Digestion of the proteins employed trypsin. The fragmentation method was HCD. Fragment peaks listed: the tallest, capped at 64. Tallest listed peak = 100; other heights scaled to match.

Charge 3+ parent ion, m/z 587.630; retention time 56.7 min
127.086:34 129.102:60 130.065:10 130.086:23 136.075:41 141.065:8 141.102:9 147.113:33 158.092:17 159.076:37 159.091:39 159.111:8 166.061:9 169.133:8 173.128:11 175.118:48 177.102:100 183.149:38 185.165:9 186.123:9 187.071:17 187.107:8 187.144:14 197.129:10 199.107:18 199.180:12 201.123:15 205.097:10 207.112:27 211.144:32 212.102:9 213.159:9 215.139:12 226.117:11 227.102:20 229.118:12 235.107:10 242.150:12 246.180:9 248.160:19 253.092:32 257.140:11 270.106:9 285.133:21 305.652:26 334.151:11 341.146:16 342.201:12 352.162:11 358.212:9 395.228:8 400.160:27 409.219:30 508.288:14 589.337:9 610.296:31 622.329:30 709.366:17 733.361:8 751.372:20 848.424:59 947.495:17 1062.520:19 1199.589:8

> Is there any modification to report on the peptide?
Negative.

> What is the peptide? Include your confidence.
GFPLFHDVPENVSFR
Est. probability: 0.99
Competing matches: none

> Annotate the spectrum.
a2 = 177.10, y7 = 848.42, y1 = 175.12, internal PLFHD = 610.30, y5 = 622.33, y3 = 409.22, internal FHD = 400.16, y6 = 751.37, y9 = 1062.52, y8 = 947.50, internal PLFHDV = 709.37, y1-NH3 = 158.09, internal PEN = 341.15, y4 = 508.29, internal HDV = 352.16, b2 = 205.10, internal FPL = 358.21, y6-H2O = 733.36, y10 = 1199.59

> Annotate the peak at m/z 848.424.
m/z 848.424 = y7; the last 7 residues (PENVSFR), charge 1+.